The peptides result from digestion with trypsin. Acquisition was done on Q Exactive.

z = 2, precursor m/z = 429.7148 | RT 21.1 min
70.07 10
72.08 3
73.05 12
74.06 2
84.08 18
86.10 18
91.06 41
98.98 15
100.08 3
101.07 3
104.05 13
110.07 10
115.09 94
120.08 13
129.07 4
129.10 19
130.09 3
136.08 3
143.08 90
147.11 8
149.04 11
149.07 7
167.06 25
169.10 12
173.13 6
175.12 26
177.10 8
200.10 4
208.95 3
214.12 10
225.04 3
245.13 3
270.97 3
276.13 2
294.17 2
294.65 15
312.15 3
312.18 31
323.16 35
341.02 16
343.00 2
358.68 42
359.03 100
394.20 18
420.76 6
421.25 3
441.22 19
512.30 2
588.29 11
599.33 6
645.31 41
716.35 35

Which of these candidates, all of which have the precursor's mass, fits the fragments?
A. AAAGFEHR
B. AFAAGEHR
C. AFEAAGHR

A

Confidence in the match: almost certain, 99%
Fragment matches: 101.07 is internal AG-CO, 110.07 is immonium H, 115.09 is a2, 120.08 is immonium F, 129.07 is internal AG, 143.08 is b2, 175.12 is y1, 200.10 is internal AAG, 214.12 is b3, 276.13 is internal AGF, 294.17 is y2-H2O, 294.65 is y4++, 312.18 is y2, 323.16 is y5++, 358.68 is y6++, 394.20 is y7++, 441.22 is y3, 588.29 is y4, 645.31 is y5, 716.35 is y6